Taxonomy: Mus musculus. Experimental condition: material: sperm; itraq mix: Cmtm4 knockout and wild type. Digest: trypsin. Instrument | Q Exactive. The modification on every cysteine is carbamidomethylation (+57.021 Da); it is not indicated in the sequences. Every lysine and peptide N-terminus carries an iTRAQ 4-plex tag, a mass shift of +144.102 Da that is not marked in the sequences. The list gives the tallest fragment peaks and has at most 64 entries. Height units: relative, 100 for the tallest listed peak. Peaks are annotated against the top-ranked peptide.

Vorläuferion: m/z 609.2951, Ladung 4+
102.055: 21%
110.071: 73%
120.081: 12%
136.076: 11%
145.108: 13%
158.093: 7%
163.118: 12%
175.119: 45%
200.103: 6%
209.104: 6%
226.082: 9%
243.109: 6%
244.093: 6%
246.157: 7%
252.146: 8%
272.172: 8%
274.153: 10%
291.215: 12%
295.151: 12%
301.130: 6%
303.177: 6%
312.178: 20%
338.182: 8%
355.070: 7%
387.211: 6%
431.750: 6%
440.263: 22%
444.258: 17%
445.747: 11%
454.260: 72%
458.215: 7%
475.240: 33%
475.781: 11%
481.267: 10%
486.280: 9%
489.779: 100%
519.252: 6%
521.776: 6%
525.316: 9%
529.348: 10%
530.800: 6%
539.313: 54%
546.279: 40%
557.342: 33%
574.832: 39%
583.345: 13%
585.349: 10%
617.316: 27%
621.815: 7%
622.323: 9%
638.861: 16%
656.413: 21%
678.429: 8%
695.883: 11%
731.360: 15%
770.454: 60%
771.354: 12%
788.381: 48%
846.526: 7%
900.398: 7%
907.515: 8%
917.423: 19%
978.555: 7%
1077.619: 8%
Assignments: 175.12 [y1], 303.18 [y3], 519.25 [y5], 246.16 [b1], 521.78 [b8²⁺], 621.82 [b10²⁺], 158.09 [y1-NH3], 102.06 [immonium E], 110.07 [immonium H], 120.08 [immonium F], 145.11 [whole tag]
Best match: TTQFPSVHAEVQSEETSEGAR, high
Calculated monoisotopic mass: 2433.1530 Da
Precursor mass error: -0.7 ppm
Intensity explained: 18%
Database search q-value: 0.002
Source protein: Calcium-binding tyrosine phosphorylation-regulated protein (Cabyr, Q9D424)
Species: Mus musculus
Precursor neutral mass: 2433.151 Da
Order not fixed by the main ion series: T2-H8, A9-E10, V11-T16, S17-E18, G19-A20